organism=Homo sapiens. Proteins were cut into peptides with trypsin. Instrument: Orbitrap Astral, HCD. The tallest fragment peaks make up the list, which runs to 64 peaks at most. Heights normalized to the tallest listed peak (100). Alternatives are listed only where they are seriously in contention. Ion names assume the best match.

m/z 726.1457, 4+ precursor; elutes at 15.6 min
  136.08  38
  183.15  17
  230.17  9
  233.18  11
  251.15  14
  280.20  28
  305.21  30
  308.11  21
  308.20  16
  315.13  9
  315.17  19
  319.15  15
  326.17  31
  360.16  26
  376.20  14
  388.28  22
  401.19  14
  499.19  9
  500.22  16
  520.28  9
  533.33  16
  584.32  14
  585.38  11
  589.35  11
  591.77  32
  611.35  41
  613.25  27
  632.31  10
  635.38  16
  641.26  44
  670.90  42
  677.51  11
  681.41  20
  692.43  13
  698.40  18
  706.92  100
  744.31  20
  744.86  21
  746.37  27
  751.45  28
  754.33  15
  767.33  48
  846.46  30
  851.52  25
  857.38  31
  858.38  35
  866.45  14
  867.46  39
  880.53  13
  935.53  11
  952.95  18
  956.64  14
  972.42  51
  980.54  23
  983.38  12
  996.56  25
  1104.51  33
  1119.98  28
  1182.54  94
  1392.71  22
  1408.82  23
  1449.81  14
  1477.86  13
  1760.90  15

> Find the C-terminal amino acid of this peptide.
Arginine (R)

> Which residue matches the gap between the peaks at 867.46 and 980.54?
Taking the difference yields 113.08, in agreement with leucine or isoleucine (L/I), residue mass 113.08.

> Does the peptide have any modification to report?
Yes, the peptide has a TMTpro tag on the N-terminus, a TMTpro tag on K7 and carbamidomethylation on C17.

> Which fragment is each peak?
613.25 [y4] | 744.31 [y5] | 857.38 [y6] | 972.42 [y7] | 1182.54 [y9] | 591.77 [y9 2+] | 1392.71 [y11] | 533.33 [b2] | 867.46 [b5] | 980.54 [b6] | 706.92 [b7 2+] | 698.40 [b7-NH3 2+] | 851.52 [b10-H2O 2+] | 308.20 [int(PPI)] | 136.08 [immonium Y] | 305.21 [tag ion]

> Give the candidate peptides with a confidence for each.
[TMTpro]-LDGNYLK[TMTpro]PPIPLDLMMC[Carbamidomethyl]FR [almost certain, 99%]

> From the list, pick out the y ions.
y4, y5, y6, y7, y9 and y11.

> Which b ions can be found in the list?
b2, b5, b6 and b7.

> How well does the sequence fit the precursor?
Referenced to the computed m/z of 726.1476, the error is -2.6 ppm.